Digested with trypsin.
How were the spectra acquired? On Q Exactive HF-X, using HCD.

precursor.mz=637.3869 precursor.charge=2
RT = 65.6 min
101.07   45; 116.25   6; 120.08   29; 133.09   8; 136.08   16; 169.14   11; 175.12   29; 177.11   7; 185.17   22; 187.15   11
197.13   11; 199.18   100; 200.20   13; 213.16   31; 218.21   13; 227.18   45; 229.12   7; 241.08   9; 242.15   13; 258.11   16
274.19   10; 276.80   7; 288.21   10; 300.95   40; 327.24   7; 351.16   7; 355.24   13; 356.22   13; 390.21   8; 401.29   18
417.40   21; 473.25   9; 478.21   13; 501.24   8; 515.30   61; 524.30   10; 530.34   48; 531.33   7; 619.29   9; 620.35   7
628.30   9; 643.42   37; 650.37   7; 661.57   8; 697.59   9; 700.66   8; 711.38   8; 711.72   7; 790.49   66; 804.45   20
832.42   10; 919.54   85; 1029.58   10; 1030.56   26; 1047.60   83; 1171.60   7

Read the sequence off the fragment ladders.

The precursor ion at m/z 637.3869 carries charge 2+, so its neutral mass is 1272.759 Da.

y ions read from the C-terminal end; the starting point is water plus a proton (19.018):
y1 175.12: +156.10 = R
y2 288.21: +113.09 = L/I
y3 401.29: +113.08 = L/I
y4 530.34: +129.05 = E
y5 643.42: +113.08 = L/I
y6 790.49: +147.07 = F
y7 919.54: +129.05 = E
y8 1047.60: +128.06 = Q
Final y -> MH+: 226.17 = a gap consistent with L/I + L/I

The b-ion series, read from the N-terminus, with a start of 1.007 (one proton):
b2 227.18: +226.17 = a gap consistent with L/I + L/I
b3 355.24: +128.06 = Q

So far the sequence reads [226.17]QEFLELLR, with masses in place of the unread parts. L = Leu or Ile.

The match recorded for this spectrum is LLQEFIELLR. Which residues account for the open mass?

226.17: LL, 226.168 by calculation
Whole peptide: calculated 1272.744 Da, measured 1272.759.

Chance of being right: 99%
Labelled peaks: imm Q = 101.07, imm F = 120.08, y1 = 175.12, a2 = 199.18, b2 = 227.18, int. LQ = 242.15, int. QE = 258.11, y2 = 288.21, a3 = 327.24, b3 = 355.24, int. IEL = 356.22, int. EFI = 390.21, y3 = 401.29, y8-H2O^2+ = 515.30, y8^2+ = 524.30, y4 = 530.34, y5 = 643.42, y6 = 790.49, y7 = 919.54, y8-H2O = 1029.58, y8-NH3 = 1030.56, y8 = 1047.60